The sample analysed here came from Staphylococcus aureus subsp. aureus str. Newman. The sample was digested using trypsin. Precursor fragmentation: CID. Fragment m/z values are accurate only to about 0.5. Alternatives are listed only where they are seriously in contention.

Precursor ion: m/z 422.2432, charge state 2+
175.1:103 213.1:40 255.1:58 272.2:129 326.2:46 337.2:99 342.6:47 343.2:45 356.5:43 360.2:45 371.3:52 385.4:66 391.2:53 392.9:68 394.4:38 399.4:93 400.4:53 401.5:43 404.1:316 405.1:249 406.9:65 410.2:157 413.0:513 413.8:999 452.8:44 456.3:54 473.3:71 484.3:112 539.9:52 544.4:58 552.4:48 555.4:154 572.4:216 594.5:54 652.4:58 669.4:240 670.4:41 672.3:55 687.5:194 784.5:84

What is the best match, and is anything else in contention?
{"RDVLANR": "99%"}

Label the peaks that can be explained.
y1 (175.1); b2-17 (255.1); b2 (272.2); y3 (360.2); b3 (371.3); precursor-18^2 (413.0); y4 (473.3); b4 (484.3); b5 (555.4); y5 (572.4); b6-17 (652.4); b6 (669.4); y6 (687.5)

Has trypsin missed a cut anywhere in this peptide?
The chain stayed uncut after R1, which makes 1.

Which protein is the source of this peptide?
Septation ring formation regulator EzrA (ezrA, A6QHQ1), residues 154 to 160.